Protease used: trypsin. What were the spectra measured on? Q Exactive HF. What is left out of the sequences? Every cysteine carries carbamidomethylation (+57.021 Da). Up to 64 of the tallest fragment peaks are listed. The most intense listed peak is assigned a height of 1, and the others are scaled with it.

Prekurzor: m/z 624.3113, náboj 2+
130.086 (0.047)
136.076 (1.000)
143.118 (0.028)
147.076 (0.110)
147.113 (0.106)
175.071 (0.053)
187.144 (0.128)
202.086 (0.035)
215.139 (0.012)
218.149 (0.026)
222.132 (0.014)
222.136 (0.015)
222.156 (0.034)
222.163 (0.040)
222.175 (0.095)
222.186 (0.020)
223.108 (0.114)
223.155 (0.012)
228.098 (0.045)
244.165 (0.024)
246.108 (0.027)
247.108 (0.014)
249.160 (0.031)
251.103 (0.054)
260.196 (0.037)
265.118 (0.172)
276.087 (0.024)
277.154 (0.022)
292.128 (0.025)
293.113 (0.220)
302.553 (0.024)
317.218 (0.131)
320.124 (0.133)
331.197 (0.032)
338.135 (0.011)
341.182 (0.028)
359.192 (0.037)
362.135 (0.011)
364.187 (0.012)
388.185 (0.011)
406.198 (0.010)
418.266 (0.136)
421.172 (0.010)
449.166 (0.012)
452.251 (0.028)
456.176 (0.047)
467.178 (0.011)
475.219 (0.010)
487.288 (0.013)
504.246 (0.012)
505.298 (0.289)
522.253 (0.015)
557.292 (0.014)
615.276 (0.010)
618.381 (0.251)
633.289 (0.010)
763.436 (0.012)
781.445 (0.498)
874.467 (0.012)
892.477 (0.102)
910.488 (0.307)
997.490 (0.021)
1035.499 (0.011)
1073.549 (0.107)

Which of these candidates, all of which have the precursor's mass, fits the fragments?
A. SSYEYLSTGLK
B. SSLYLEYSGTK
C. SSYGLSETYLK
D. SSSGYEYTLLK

SSYEYLSTGLK, labeled A. A count of matched b and y ions gives 12 for A, 3 for B, 6 for C and 4 for D.

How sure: high
Assignments: 147.113 is y1 +K; 260.196 is y2 +L; 317.218 is y3 +G; 418.266 is y4 +T; 505.298 is y5 +S; 618.381 is y6 +L; 781.445 is y7 +Y; 910.488 is y8 +E; 1073.549 is y9 +Y; 175.071 is b2 +SS; 338.135 is b3 +Y; 467.178 is b4 +E; 130.086 is y1-NH3; 487.288 is y5-H2O; 763.436 is y7-H2O; 892.477 is y8-H2O; 320.124 is b3-H2O; 449.166 is b4-H2O; 147.076 is a2; 223.108 is internal SY-CO; 228.098 is internal STG-H2O; 246.108 is internal STG; 249.160 is internal YL-CO; 251.103 is internal SY; 265.118 is internal YE-CO; 277.154 is internal YL; 293.113 is internal YE; 359.192 is internal LSTG; 364.187 is internal YLS; 388.185 is internal EYL-H2O; 406.198 is internal EYL; 456.176 is internal YEY; 136.076 is Y immonium